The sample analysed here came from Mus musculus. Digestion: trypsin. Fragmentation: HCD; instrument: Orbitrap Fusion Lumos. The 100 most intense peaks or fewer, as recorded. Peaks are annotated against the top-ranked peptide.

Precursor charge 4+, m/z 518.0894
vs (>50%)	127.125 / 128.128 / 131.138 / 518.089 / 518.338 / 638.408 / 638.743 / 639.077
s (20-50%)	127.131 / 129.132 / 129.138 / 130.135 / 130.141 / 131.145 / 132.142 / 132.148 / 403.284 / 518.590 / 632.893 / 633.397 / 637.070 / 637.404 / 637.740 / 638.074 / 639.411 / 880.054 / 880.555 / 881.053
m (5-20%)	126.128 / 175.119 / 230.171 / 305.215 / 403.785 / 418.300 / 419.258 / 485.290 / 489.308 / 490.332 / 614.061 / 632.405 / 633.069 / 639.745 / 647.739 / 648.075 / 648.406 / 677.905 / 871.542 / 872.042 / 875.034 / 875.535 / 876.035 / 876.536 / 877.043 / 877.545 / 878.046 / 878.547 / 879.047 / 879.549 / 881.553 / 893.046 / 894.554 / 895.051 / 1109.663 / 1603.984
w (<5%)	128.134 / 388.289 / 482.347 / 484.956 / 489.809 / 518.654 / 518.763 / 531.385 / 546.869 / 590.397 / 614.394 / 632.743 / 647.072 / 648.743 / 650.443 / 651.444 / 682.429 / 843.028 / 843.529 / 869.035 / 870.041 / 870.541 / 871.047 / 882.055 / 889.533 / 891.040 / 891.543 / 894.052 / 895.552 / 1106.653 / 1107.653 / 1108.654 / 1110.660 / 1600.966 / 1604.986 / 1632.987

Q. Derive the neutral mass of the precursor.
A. Neutral mass = 4 × (m/z − 1.00728) = 2068.328 Da.

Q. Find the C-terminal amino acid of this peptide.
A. R (arginine).

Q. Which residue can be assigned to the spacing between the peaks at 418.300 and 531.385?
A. The gap is 113.085, which matches leucine or isoleucine (L/I), residue mass 113.084.

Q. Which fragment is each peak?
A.
175.12	y1
403.28	y4²⁺
489.31	y6²⁺
1106.65	y7
418.30	b1
531.39	b2
482.35	b3²⁺
546.87	b4²⁺
632.89	b6²⁺
682.43	b7²⁺
590.40	y2-NH3
518.09	parent⁴⁺
305.22	whole tag
126.13	tag reporter
127.13	tag reporter
127.13	tag reporter
128.13	tag reporter
128.13	tag reporter
129.13	tag reporter
129.14	tag reporter
130.14	tag reporter
130.14	tag reporter
131.14	tag reporter
131.15	tag reporter
132.14	tag reporter
132.15	tag reporter
403.79	y4²⁺ isotope
489.81	y6²⁺ isotope
518.34	parent⁴⁺ isotope
518.59	parent⁴⁺ 2nd isotope
633.40	b6²⁺ isotope
1107.65	y7 isotope
1108.65	y7 2nd isotope

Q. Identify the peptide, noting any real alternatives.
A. (tmtpro)-LIK(tmtpro)EGDVVK(tmtpro)R (0.99)

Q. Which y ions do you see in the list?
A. y1, y4, y6 and y7.

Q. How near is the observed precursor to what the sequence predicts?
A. Theoretical m/z = 518.0870, thus error = +4.6 ppm.

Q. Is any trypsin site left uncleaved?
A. Missed sites: 2, after K3 and K9.

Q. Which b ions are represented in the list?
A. b1, b2, b3, b4, b6 and b7.